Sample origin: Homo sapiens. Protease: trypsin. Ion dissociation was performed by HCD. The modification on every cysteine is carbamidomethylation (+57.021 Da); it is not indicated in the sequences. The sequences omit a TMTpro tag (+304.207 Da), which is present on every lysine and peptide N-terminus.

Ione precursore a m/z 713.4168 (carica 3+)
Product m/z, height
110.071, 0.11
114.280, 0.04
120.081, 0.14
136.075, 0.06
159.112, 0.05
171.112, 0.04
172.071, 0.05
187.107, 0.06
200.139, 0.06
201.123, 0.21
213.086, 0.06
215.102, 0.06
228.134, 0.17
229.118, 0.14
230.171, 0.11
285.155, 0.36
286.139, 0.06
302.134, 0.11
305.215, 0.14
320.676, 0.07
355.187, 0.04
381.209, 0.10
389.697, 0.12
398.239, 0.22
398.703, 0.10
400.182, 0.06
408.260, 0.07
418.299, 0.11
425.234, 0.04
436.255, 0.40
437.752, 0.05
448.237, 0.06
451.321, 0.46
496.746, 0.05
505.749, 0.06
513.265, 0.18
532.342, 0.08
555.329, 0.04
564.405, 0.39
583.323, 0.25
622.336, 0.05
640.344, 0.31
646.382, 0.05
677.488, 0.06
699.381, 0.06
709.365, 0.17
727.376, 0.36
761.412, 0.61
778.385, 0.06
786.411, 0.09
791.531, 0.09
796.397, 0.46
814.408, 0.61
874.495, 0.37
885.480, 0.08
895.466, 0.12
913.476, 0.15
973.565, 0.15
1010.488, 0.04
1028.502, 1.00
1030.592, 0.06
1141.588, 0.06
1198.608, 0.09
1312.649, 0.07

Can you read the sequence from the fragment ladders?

Precursor record: m/z 713.4168 | charge 3+ | neutral mass 2137.229 Da.

y ions read from the C-terminal end; the starting point is water plus a proton (19.018):
y1 451.321: +432.303 = K(+304.21)
y2 564.405: +113.084 = L/I
y3 677.488: +113.083 = L/I
y4 791.531: +114.043 = N
The last y ion falls 1346.70 short of MH+, which corresponds to an open gap

From the N-terminus, the b series, with one proton (1.007) as its origin:
b1 418.299: +417.292 = L/I with the terminal +304.21
b2 532.342: +114.043 = N
b3 646.382: +114.040 = N
b4 761.412: +115.030 = D
b5 874.495: +113.083 = L/I
b6 973.565: +99.070 = V
b7 1030.592: +57.027 = G

b 1030.592 plus y 791.531 differs from the neutral mass plus two protons by 317.12 = a gap that could be M + W

Reading, N- to C-terminus: LNNDLVG[gap 317.12]NLLK (unresolved stretches are given as masses). L is written for L/I.

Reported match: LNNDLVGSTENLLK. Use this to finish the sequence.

The gap of 317.12 is STE, calculated 317.122.
Calculated mass 2137.224 Da; observed 2137.229 Da.

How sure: 99%
Interpreted peaks: 305.22: tag ion | 418.30: b1 | 451.32: y1 | 532.34: b2 | 564.41: y2 | 646.38: b3 | 677.49: y3 | 761.41: b4 | 791.53: y4 | 874.50: b5 | 973.57: b6 | 1030.59: b7